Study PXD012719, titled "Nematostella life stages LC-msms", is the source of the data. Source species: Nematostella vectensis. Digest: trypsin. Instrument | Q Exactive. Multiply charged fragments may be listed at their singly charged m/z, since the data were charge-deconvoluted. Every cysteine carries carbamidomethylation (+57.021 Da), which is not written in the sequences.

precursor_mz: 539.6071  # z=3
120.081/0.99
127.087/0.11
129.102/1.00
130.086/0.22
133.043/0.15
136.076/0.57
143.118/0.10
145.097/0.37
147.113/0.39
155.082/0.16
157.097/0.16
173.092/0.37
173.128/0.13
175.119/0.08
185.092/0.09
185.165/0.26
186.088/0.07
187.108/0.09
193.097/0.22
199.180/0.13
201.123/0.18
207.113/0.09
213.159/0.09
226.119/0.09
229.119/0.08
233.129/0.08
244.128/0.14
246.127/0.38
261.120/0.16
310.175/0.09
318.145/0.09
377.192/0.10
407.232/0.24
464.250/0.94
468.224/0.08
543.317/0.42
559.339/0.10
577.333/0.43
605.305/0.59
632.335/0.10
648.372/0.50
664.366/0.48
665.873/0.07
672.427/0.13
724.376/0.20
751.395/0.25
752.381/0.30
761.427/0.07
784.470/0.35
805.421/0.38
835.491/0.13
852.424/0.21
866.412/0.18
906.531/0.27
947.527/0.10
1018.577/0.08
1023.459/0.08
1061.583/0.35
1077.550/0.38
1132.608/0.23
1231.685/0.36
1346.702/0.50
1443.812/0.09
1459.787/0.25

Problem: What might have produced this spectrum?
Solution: GYRVEFNSSIGPYK
Reliability: almost certain

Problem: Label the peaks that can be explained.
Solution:
mz,ion
120.081,Imm-F
129.102,y1-H2O
130.086,y1-NH3
136.076,Imm-Y
147.113,y1
193.097,a2
310.175,y2
318.145,GPY internal
377.192,b3
407.232,y3
464.250,y4
468.224,b8-H2O++
577.333,y5
605.305,b5
664.366,y6
724.376,a6
751.395,y7
752.381,b6
866.412,b7
1023.459,b9-NH3

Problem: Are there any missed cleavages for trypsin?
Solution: The peptide has 1, after R3.

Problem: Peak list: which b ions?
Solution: b3, b5, b6 and b7.